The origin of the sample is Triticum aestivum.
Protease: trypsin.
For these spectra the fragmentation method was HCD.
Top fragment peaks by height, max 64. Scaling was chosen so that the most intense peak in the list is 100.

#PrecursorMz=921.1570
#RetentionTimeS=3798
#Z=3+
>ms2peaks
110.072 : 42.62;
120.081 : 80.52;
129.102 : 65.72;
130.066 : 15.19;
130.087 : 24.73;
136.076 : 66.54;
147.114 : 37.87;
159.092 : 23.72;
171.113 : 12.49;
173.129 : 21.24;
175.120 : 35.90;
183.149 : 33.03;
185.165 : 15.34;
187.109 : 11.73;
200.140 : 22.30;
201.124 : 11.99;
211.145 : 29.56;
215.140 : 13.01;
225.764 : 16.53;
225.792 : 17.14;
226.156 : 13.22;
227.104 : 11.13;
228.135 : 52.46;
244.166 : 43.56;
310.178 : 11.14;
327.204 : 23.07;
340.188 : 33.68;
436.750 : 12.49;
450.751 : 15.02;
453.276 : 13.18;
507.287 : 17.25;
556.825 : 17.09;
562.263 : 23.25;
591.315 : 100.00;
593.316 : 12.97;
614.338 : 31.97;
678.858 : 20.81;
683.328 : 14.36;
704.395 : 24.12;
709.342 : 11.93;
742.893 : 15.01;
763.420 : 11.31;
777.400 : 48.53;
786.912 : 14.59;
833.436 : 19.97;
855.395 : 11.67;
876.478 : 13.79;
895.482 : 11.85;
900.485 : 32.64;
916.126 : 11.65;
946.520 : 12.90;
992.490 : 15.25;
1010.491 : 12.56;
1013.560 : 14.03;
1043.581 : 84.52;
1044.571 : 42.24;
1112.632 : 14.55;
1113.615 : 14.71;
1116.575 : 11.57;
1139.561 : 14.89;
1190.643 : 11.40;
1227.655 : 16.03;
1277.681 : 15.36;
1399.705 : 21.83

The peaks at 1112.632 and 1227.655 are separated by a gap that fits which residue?
A gap of 115.023 fits aspartate (D), residue mass 115.027.

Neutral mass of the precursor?
Result 2760.449 Da; calc: (m/z − 1.00728) × 3.

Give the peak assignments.
  147.114 y1 +K
  244.166 y2 +P
  591.315 y5 +PSY
  704.395 y6 +I
  833.436 y7 +E
  946.520 y8 +L
  1043.581 y9 +P
  1190.643 y10 +F
  1277.681 y11 +S
  228.135 b2 +LN
  327.204 b3 +V
  763.420 b6 +LHW
  900.485 b7 +H
  450.751 b7++
  1013.560 b8 +I
  507.287 b8++
  1112.632 b9 +V
  556.825 b9++
  1227.655 b10 +D
  614.338 b10++
  678.858 b11++ +E
  742.893 b12++ +Q
  129.102 y1-H2O
  130.087 y1-NH3
  226.156 y2-H2O
  310.178 b3-NH3
  777.400 b13-H2O++
  200.140 a2
  183.149 internal-PL-CO
  211.145 internal-PL
  340.188 internal-PLE
  110.072 Imm-H
  120.081 Imm-F
  136.076 Imm-Y
  159.092 Imm-W

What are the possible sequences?
#1 LNVLHWHIVDEQSFPLEIPSYPK: 0.85